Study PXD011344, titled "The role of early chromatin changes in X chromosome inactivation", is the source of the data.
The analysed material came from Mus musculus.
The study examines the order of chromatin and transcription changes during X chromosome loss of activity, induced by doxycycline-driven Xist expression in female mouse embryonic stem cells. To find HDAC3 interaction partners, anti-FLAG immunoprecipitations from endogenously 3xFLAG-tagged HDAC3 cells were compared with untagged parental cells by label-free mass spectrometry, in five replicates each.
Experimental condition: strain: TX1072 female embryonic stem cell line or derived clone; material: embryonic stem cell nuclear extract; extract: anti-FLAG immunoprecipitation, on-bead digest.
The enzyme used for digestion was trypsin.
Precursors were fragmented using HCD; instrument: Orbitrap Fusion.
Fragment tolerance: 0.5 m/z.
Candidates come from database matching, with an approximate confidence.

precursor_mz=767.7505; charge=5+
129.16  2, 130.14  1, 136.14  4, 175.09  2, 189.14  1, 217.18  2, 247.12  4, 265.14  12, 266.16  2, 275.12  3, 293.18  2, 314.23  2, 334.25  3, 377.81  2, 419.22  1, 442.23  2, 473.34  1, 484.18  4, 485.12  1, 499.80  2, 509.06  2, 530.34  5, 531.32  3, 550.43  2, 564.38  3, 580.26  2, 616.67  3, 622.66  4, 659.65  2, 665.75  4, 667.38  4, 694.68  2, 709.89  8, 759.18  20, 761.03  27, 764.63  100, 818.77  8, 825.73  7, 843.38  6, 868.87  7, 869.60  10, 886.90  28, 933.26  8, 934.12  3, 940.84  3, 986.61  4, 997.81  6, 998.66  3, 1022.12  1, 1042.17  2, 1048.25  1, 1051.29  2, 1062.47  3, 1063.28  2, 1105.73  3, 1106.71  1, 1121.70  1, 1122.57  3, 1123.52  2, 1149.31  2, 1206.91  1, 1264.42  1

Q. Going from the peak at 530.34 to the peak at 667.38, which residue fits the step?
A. The observed gap, 137.04, agrees with the residue mass of histidine (H), 137.06.

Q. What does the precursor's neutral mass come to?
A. First m/z − 1.00728, then × 5: 3833.716 Da.

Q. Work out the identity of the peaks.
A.
| m/z | ion |
|---|---|
| 761.03 | b13-H2O²⁺ or y21-NH3³⁺ |
| 265.14 | a2 |
| 933.26 | y17²⁺ |
| 825.73 | y15²⁺ |
| 868.87 | y16²⁺ |
| 997.81 | y18²⁺ |
| 530.34 | y5 |
| 136.14 | imm. Y |
| 667.38 | y6 |
| 334.25 | y6²⁺ |
| 275.12 | b2-H2O |
| 531.32 | y5 isotope |
| 377.81 | y7²⁺ |

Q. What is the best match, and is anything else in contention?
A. EYGSQEGKHEYDDSSEEQSAEIRGQLQSHGVQAR - 0.98

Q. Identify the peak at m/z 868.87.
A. m/z 868.87: y16²⁺, the last 16 residues (SAEIRGQLQSHGVQAR), charge 2+.